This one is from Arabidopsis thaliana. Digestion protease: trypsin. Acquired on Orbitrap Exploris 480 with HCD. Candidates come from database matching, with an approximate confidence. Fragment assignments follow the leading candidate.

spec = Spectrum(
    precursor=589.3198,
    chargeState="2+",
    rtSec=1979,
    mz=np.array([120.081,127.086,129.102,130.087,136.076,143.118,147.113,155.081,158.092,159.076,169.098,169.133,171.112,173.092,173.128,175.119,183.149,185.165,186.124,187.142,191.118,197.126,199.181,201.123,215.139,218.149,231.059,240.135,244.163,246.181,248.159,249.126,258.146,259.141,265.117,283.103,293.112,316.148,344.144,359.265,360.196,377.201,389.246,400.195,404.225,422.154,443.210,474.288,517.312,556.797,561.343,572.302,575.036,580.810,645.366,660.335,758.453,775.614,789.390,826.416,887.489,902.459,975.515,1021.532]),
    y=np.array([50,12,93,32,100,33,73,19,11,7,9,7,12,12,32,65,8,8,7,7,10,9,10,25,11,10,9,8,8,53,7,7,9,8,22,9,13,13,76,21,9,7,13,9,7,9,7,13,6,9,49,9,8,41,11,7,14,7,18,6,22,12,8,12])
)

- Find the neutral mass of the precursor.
  1176.625 Da, calculated as (m/z − 1.00728) × 2.

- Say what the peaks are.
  [(175.119, "y1"), (1021.532, "y8"), (400.195, "b3"), (789.390, "b6"), (158.092, "y1-NH3"), (259.141, "y2-NH3"), (580.810, "p-NH3++"), (120.081, "imm(F)")]

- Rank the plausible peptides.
  RNEFIELTR
Assignment confidence: very high, 98%
Probable co-eluting peptide: YEELQITAGR [z=2] - b2 293.112, y4 404.225, b3 422.154, y5 517.312, y6 645.366, y7 758.453, y8 887.489